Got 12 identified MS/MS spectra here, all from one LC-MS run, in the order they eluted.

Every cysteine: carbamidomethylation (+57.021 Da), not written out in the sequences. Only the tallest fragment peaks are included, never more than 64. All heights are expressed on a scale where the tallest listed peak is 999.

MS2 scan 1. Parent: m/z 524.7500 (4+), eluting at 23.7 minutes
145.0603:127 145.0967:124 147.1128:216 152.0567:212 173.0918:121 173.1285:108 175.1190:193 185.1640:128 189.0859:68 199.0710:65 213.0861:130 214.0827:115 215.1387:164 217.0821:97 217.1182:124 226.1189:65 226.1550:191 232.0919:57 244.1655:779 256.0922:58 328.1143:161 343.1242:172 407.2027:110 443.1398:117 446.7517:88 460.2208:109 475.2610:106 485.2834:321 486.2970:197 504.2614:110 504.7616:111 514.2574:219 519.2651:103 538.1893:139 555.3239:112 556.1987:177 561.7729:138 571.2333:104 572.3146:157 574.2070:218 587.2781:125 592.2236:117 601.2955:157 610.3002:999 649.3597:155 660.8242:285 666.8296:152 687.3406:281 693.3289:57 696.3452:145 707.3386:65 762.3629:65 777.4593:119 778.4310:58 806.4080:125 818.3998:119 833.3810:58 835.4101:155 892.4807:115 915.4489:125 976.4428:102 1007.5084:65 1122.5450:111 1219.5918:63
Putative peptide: SGSESGSIATPDDDKYNKPK (0.99)
Fragment ions: 145.0603 b2+, 145.0967 internal AT-CO, 147.1128 y1+, 173.0918 internal AT, 189.0859 internal SE-CO, 199.0710 internal SE-H2O, 213.0861 internal PD, 214.0827 b3-H2O+, 217.0821 internal SE, 226.1550 y2-H2O+, 232.0919 b3+, 244.1655 y2+, 328.1143 internal PDD, 343.1242 b4-H2O+, 407.2027 y10+++, 443.1398 internal PDDD, 446.7517 y7++, 486.2970 y4+, 504.2614 y8++, 504.7616 y8++ M+1, 561.7729 y9++, 571.2333 internal PDDDK, 574.2070 b7-H2O+, 592.2236 b7+, 601.2955 y10-H2O++, 610.3002 y10++, 649.3597 y5+, 660.8242 y11++, 687.3406 y12-H2O++, 696.3452 y12++, 777.4593 y6+, 892.4807 y7+, 1007.5084 y8+, 1122.5450 y9+, 1219.5918 y10+

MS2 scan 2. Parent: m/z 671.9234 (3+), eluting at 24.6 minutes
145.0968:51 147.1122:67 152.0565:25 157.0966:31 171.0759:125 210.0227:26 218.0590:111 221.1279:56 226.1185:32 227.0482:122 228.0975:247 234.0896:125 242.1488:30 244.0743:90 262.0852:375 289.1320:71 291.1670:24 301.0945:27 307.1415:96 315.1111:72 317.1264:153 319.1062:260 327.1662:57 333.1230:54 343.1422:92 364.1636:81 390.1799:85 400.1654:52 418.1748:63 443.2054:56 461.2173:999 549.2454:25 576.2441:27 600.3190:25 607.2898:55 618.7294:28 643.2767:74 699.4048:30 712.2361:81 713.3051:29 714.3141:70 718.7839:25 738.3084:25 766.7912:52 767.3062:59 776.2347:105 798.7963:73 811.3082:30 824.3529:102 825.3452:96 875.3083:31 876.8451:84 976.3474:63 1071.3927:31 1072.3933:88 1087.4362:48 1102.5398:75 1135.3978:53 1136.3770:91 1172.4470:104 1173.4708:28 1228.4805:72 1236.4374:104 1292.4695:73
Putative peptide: TCGVCTVTCM[Oxidation]DHDPGCK (0.99)
Fragment ions: 147.1122 y1+, 157.0966 internal GV, 218.0590 internal CG, 234.0896 a2+, 244.0743 b2-H2O+, 262.0852 b2+, 289.1320 y2-H2O+, 301.0945 b3-H2O+, 307.1415 y2+, 315.1111 internal PGC, 317.1264 internal CGV, 319.1062 b3+, 364.1636 y3+, 390.1799 a4+, 400.1654 b4-H2O+, 418.1748 b4+, 443.2054 y4-H2O+, 461.2173 y4+, 576.2441 y5+, 618.7294 y10++, 713.3051 y6+, 718.7839 y12++, 798.7963 y13++, 811.3082 y7-NH3+, 876.8451 y15++, 1071.3927 y9-CH4SO+, 1135.3978 y9+, 1172.4470 y10-CH4SO+, 1236.4374 y10+

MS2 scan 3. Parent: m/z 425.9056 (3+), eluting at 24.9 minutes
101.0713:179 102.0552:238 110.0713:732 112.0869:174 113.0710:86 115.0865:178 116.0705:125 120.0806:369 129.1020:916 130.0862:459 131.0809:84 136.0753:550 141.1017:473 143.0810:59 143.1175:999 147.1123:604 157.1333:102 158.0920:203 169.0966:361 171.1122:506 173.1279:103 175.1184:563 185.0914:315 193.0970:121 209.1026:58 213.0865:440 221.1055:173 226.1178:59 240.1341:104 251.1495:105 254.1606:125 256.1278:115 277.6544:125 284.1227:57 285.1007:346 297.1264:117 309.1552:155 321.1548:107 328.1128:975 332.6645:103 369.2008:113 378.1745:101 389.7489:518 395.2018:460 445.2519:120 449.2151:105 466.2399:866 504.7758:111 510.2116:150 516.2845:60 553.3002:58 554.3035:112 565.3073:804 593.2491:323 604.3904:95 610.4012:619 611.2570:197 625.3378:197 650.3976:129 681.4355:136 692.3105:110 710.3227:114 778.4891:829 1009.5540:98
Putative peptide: VAPDDPAPRPIK (0.99)
Fragment ions: 112.0869 imm(R-NH3), 129.1020 y1-H2O+, 130.0862 y1-NH3+, 143.1175 a2+, 147.1123 y1+, 171.1122 b2+, 284.1227 internal APD, 328.1128 internal PDD, 369.2008 y10+++, 389.7489 y7++, 504.7758 y9++, 553.3002 y10++, 565.3073 b11++, 610.4012 y5+, 681.4355 y6+, 778.4891 y7+
Looks chimeric with: M[Oxidation]HPQTVVAGYR, 3+, precursor 425.55. Ions: 175.1184 y1+, 285.1007 b2+, 395.2018 y3+, 466.2399 y4+, 510.2116 b4+, 611.2570 b5+, 710.3227 b6+

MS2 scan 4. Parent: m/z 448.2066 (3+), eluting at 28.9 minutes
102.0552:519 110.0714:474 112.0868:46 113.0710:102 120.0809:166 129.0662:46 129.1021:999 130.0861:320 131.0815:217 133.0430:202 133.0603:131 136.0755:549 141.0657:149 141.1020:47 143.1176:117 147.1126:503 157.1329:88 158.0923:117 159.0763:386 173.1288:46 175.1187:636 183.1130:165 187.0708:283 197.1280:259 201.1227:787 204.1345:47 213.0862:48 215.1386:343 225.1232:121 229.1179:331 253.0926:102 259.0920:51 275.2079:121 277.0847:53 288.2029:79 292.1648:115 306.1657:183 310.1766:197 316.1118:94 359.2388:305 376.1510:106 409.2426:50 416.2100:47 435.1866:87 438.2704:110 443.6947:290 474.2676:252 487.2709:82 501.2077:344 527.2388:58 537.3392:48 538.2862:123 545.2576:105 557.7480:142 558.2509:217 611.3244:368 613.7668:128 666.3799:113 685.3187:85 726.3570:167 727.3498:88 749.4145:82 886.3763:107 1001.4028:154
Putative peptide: VELDCDHDAIR (0.99)
Fragment ions: 102.0552 imm(E), 110.0714 imm(H), 112.0868 imm(R-NH3), 133.0430 imm(C(cam)), 158.0923 y1-NH3+, 175.1187 y1+, 201.1227 a2+, 229.1179 b2+, 288.2029 y2+, 306.1657 y5++, 359.2388 y3+, 443.6947 y7++, 474.2676 y4+, 501.2077 y8++, 557.7480 y9++, 611.3244 y5+, 726.3570 y6+, 886.3763 y7+, 1001.4028 y8+

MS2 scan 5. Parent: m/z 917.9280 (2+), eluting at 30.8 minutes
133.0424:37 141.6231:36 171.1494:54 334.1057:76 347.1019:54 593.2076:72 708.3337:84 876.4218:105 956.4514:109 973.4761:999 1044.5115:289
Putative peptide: VVCEGM[Oxidation]VAPPATSNQMK (0.90)
Fragment ions: 133.0424 imm(C(cam)), 171.1494 a2+, 334.1057 internal EGM[Oxidation], 347.1019 internal CEG, 708.3337 y6+, 876.4218 y8+, 956.4514 y9-NH3+, 973.4761 y9+, 1044.5115 y10+

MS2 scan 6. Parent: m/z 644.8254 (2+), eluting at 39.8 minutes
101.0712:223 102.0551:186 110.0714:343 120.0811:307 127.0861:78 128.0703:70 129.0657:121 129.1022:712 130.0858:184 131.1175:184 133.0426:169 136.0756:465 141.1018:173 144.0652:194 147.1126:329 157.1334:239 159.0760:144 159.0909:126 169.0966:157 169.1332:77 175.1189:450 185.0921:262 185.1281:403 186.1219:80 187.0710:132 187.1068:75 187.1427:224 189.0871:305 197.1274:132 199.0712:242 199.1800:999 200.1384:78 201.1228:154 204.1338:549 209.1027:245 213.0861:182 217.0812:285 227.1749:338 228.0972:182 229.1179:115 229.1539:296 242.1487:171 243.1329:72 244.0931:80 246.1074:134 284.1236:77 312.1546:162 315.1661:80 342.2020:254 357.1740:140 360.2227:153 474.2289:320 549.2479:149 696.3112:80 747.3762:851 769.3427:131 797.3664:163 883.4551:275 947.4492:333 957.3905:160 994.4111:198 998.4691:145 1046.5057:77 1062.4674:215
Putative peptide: LLDPDEM[Oxidation]VGVGK (0.90)
Fragment ions: 102.0551 imm(E), 129.1022 y1-H2O+, 130.0858 y1-NH3+, 147.1126 y1+, 186.1219 y2-H2O+, 187.1068 y2-NH3+, 199.1800 a2+, 204.1338 y2+, 227.1749 b2+, 342.2020 b3+, 360.2227 y4+, 474.2289 y9++, 883.4551 y9-CH4SO+, 947.4492 y9+, 1062.4674 y10+

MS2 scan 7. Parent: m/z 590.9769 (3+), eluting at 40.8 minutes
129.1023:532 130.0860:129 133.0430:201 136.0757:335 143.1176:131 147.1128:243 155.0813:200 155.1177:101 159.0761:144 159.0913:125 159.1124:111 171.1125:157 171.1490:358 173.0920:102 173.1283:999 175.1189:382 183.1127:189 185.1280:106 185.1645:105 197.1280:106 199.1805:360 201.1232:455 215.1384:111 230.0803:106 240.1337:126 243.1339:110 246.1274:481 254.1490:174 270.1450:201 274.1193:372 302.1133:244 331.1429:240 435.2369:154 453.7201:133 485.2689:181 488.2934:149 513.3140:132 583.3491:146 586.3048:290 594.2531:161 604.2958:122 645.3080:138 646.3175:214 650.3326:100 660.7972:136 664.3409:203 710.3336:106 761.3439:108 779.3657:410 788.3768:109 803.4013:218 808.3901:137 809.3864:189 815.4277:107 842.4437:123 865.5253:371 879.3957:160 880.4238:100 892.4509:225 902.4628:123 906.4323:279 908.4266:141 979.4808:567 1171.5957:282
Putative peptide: VVCLGAPTAVAQADRDK (0.90)
Fragment ions: 129.1023 y1-H2O+, 130.0860 y1-NH3+, 133.0430 imm(C(cam)), 147.1128 y1+, 171.1490 a2+, 586.3048 y11++, 604.2958 y5+, 650.3326 y13++, 803.4013 y7+, 902.4628 y8+, 1171.5957 y11+

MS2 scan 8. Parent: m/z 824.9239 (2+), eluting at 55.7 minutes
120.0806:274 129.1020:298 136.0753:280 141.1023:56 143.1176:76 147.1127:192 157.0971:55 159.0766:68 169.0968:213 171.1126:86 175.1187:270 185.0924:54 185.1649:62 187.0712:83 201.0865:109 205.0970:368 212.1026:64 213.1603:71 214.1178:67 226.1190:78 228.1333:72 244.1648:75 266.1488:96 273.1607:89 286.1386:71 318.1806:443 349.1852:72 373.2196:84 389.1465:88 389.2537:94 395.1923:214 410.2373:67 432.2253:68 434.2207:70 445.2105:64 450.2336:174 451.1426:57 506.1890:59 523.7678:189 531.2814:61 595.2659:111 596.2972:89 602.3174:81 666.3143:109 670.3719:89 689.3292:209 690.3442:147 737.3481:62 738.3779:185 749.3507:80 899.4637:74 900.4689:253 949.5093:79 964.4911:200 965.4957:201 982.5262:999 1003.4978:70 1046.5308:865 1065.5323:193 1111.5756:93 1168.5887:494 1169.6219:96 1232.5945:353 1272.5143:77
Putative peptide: FGLVGEPTVM[Oxidation]AGTPTR (0.99)
Fragment ions: 120.0806 imm(F), 175.1187 y1+, 205.0970 b2+, 286.1386 internal VGE, 318.1806 b3+, 373.2196 y3+, 445.2105 internal PTVM[Oxidation], 523.7678 y10++, 531.2814 y5+, 602.3174 y6+, 749.3507 y7+, 900.4689 b9+, 982.5262 y10-CH4SO+, 1046.5308 y10+, 1111.5756 y11-CH4SO+, 1168.5887 y12-CH4SO+, 1232.5945 y12+

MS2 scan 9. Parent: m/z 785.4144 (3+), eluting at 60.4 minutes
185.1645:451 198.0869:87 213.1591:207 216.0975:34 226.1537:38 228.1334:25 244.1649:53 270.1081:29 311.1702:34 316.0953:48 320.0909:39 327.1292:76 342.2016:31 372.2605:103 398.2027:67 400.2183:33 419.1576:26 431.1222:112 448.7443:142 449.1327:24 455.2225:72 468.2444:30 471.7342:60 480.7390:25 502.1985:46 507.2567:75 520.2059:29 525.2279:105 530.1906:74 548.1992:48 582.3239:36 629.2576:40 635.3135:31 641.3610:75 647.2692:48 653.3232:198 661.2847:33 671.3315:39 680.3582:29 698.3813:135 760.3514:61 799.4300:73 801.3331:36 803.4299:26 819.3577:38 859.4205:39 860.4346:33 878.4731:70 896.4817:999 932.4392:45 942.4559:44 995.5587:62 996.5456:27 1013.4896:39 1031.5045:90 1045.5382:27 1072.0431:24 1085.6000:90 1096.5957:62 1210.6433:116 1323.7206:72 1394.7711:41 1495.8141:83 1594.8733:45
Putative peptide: VIEGM[Oxidation]DVVTAINTVPTGPGDKPK (0.99)
Fragment ions: 185.1645 a2+, 198.0869 internal NT-H2O, 213.1591 b2+, 216.0975 internal NT, 226.1537 y2-H2O+, 228.1334 internal IN, 244.1649 y2+, 270.1081 internal PGD, 320.0909 internal GM[Oxidation]D, 327.1292 internal GPGD, 342.2016 b3+, 372.2605 y3+, 398.2027 internal PGDK, 400.2183 y8++, 419.1576 internal GM[Oxidation]DV, 448.7443 y9++, 449.1327 internal EGM[Oxidation]D, 525.2279 internal PTGPGD, 641.3610 y6+, 661.2847 b6+, 698.3813 y7+, 760.3514 b7+, 799.4300 y8+, 859.4205 b8+, 878.4731 y9-H2O+, 896.4817 y9+, 942.4559 b9-H2O+, 995.5587 y10+, 1013.4896 b10-H2O+, 1031.5045 b10+, 1096.5957 y11+, 1210.6433 y12+, 1323.7206 y13+, 1394.7711 y14+, 1495.8141 y15+, 1594.8733 y16+

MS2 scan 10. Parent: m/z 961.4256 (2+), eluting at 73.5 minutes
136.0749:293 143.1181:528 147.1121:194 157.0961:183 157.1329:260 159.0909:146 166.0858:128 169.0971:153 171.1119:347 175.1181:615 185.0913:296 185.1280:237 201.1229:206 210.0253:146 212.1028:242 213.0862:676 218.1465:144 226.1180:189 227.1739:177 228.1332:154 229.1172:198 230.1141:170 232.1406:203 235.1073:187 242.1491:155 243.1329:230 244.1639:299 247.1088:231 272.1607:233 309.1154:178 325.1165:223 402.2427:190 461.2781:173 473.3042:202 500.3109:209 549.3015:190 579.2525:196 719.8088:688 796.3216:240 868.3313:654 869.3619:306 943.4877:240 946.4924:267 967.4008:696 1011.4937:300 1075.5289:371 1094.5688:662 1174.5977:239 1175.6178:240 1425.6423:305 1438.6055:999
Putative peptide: AISPDPSTWVCEESGMR (0.90)
Fragment ions: 157.1329 a2+, 159.0909 imm(W), 175.1181 y1+, 185.1280 b2+, 244.1639 a3+, 272.1607 b3+, 579.2525 y5+, 719.8088 y12++, 868.3313 y7+, 869.3619 y15++, 967.4008 y8+, 1438.6055 y12+

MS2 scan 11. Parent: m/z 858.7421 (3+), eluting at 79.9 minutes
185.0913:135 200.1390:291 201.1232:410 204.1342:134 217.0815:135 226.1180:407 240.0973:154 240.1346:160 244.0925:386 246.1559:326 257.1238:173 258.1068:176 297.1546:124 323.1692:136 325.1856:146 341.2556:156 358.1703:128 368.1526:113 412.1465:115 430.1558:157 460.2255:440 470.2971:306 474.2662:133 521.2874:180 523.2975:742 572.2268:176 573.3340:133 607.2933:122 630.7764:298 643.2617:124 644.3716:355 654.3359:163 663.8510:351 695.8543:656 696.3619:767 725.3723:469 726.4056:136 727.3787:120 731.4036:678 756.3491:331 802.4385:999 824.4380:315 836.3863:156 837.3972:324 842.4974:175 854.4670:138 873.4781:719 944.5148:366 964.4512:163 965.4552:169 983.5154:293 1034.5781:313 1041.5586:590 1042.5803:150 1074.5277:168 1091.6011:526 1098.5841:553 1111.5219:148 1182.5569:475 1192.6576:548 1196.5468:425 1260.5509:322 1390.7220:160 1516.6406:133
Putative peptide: LGATSWESPDGNGGFGPAAASAVVEAR (0.90)
Fragment ions: 226.1180 internal GPA, 240.1346 internal PAA, 246.1559 y2+, 297.1546 internal GPAA, 325.1856 b4-H2O+, 358.1703 y3-NH3+, 474.2662 y4+, 521.2874 y11++, 573.3340 y5+, 644.3716 y6+, 731.4036 y7+, 802.4385 y8+, 873.4781 y9+, 944.5148 y10+, 1041.5586 y11+, 1098.5841 y12+, 1516.6406 b16-NH3+
Looks chimeric with: AGDADAAALANAQQLTGPIVAMPAAHK, 3+, precursor 858.45. Ions: 244.0925 b3+, 430.1558 b5+, 523.2975 y5+, 572.2268 b7+, 654.3359 y6+, 725.3723 y7+, 756.3491 b9+, 824.4380 y8+, 1034.5781 y10+, 1091.6011 y11+

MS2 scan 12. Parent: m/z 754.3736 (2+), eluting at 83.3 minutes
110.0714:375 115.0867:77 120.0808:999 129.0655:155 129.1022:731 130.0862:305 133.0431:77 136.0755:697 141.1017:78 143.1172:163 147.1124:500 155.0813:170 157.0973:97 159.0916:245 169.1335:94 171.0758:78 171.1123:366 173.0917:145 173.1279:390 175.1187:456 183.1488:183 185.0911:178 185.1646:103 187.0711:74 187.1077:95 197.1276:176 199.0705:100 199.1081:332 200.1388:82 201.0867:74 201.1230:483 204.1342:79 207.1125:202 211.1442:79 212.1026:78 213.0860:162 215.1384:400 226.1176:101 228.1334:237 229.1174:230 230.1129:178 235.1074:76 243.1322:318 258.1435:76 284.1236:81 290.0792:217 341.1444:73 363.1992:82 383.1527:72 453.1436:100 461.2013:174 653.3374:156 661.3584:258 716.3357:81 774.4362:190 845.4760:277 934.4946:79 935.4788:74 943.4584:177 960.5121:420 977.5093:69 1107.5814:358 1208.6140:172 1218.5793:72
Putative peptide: DSPTFDALNALTSR (0.99)
Fragment ions: 120.0808 imm(F), 175.1187 y1+, 363.1992 y3+, 383.1527 b4-H2O+, 461.2013 internal PTFD, 653.3374 y12++, 661.3584 y6+, 774.4362 y7+, 845.4760 y8+, 960.5121 y9+, 1107.5814 y10+, 1208.6140 y11+

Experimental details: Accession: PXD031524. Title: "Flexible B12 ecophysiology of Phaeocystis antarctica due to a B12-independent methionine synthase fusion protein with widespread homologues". Taxon: Phaeocystis antarctica. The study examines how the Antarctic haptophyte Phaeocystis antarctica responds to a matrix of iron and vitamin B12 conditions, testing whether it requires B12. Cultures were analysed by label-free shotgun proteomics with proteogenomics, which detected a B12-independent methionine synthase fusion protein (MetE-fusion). The sample was digested using trypsin. Measured on Q Exactive.